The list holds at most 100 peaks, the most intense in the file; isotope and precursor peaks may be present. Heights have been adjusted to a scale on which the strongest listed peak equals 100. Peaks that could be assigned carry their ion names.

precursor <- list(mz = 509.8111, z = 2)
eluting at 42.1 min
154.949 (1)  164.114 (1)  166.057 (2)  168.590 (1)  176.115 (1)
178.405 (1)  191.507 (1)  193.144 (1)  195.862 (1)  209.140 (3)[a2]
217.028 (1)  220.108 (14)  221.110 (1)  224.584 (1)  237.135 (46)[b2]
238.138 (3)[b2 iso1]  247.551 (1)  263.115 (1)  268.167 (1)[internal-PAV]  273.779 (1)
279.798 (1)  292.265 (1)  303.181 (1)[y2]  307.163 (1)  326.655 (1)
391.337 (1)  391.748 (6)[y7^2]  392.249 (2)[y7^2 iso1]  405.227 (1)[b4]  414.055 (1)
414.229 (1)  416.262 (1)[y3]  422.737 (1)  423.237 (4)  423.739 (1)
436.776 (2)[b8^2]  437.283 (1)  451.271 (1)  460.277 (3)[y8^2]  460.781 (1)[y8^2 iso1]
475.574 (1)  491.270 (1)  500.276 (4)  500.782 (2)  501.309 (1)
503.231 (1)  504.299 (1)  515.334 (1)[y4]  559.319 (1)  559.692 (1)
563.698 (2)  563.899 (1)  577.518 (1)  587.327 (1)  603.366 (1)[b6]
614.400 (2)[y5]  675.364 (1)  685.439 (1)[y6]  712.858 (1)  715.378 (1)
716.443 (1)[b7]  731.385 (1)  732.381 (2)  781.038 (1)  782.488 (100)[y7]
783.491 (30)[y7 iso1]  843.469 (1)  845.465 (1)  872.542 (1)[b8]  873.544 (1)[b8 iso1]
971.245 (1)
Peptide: VHPAVVIRQ, 99%
Mods: none
Formula: C46H79N15O11
Precursor mass error: -0.7 ppm
Explained intensity: 79%
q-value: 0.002

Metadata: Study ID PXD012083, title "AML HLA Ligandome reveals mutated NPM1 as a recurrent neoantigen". Organism of origin: Homo sapiens. Experimental condition: material: peripheral blood mononuclear cells; clinical group: acute myeloid leukemia; extract: HLA-bound peptides (immunoprecipitation). Note that the peptides were measured with no protease digestion. These are CID spectra.